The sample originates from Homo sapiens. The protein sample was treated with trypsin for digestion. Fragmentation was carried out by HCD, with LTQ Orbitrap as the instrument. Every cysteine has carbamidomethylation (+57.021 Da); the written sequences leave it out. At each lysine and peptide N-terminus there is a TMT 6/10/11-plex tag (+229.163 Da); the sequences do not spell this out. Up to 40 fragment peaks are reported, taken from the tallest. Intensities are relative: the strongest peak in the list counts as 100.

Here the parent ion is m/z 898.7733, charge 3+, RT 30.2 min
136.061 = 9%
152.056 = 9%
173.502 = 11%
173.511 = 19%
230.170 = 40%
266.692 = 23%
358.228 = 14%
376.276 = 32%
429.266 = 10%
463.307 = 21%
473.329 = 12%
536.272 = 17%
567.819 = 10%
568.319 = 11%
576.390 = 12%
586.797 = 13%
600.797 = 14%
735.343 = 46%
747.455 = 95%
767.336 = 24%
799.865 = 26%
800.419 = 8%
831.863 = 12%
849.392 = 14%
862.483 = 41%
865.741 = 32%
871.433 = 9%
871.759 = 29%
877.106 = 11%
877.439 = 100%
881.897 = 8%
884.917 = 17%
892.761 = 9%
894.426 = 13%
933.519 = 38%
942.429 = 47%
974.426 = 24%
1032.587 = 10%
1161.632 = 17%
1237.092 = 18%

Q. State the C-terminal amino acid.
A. K, that is, lysine.

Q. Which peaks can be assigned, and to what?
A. 877.439 [prec-CH4SO^3] | 747.455 [y5] | 862.483 [y6] | 230.170 [tag ion] | 933.519 [y7] | 376.276 [y1] | 767.336 [b11^2] | 974.426 [b15^2] | 463.307 [y2] | 536.272 [b7^2] | 1161.632 [y9] | 358.228 [b1] | 600.797 [b8^2] | 831.863 [b12^2] | 576.390 [y3] | 1032.587 [y8] | 429.266 [b2] | 892.761 [prec-H2O^3]

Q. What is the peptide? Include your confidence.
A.
  QAQQDRDEM(+15.99)ADEVAN(+0.98)GNLSK (prob. 0.99)